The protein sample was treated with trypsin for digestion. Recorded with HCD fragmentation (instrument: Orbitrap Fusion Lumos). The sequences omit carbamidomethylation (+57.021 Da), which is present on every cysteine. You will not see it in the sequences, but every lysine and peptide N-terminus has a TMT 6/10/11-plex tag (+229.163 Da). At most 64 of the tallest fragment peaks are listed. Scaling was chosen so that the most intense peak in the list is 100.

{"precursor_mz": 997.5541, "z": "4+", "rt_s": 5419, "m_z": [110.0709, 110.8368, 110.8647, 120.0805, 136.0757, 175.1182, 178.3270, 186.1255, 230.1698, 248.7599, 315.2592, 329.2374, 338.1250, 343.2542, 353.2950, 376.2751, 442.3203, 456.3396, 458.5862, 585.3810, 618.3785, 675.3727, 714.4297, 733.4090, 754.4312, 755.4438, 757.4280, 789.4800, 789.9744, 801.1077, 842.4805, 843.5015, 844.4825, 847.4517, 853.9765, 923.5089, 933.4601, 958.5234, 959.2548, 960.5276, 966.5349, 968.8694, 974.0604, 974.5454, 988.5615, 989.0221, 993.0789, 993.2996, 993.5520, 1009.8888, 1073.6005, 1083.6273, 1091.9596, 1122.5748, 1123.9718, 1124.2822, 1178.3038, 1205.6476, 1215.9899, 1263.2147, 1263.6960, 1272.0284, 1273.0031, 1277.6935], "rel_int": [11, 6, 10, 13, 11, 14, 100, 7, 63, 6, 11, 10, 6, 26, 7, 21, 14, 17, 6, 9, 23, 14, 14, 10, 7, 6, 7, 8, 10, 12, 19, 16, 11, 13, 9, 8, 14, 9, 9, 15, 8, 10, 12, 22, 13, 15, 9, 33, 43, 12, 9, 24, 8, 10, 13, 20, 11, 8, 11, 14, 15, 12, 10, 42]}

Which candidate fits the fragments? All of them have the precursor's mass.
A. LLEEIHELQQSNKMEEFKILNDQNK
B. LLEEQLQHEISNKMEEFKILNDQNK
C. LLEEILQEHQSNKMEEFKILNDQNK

B, namely LLEEQLQHEISNKMEEFKILNDQNK. How many b and y ions does each candidate match? 15 for A, 18 for B and 15 for C.

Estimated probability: 99%
Marked peaks: y1+ (376.2751); y3+ (618.3785); y4+ (733.4090); y5+ (847.4517); y6+ (960.5276); y7+ (1073.6005); y9++ (789.4800); y15++ (1263.2147); y18+++ (968.8694); b1+ (343.2542); b2+ (456.3396); b3+ (585.3810); b4+ (714.4297); b5+ (842.4805); b7+ (1083.6273); b9++ (675.3727); b16++ (1205.6476); b19+++ (1009.8888); a1+ (315.2592); parent-NH3++++ (993.2996); Imm-H (110.0709); Imm-F (120.0805); cleaved tag (230.1698); y9++ isotope (789.9744); parent-NH3++++ isotope (993.5520)